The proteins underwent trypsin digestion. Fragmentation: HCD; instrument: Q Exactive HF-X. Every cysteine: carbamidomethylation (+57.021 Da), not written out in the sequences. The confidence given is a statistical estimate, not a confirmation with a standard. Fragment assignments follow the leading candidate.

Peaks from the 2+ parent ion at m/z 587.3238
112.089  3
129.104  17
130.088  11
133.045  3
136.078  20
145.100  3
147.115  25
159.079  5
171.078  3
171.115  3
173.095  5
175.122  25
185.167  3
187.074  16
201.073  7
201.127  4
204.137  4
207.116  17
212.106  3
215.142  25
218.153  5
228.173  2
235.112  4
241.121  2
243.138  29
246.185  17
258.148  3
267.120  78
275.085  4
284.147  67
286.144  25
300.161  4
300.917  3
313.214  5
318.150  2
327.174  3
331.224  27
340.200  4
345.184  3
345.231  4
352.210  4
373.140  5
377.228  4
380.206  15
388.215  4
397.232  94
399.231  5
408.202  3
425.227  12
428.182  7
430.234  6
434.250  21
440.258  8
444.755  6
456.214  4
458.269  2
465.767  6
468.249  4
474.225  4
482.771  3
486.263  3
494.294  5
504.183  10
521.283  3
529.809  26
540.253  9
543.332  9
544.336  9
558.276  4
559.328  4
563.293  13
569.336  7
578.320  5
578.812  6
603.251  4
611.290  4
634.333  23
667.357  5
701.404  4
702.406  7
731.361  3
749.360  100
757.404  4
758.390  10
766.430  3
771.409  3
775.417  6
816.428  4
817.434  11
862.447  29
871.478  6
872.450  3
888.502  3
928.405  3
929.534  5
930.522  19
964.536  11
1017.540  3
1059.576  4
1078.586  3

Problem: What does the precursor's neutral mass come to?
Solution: Mass (neutral) 1172.633 Da, computed as (m/z − 1.00728) × 2.

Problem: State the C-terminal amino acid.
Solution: Arginine, written R.

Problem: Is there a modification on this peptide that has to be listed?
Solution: None.

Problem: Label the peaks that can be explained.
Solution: y1 +R (175.122), y2 +R (331.224), y6 (775.417), y6++ (388.215), y7 +I (888.502), y7++ (444.755), y8++ +V (494.294), y9++ +A (529.809), b2 +DA (187.074), b3 +V (286.144), b4 +I (399.231), b5 +S (486.263), y2-H2O (313.214), y4-NH3 (558.276), y6-H2O (757.404), y6-NH3 (758.390), y7-NH3 (871.478), b5-H2O (468.249), a2 (159.079), a3 (258.148), a5 (458.269), parent-H2O++ (578.320), parent-NH3++ (578.812), imm(R-NH3) (112.089)

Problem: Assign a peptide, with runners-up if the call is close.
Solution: DAVISIEDRR
How sure: 0.99

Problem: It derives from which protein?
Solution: PBP1A family penicillin-binding protein (MX635_11415, A0AAW8RB67, Carnobacterium divergens), residues 100 to 109; number of other genes with the same peptide: 1.

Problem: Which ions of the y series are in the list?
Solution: y1, y2, y6, y7, y8 and y9.

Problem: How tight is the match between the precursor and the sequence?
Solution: The expected m/z is 587.3148, making the error +15.4 ppm.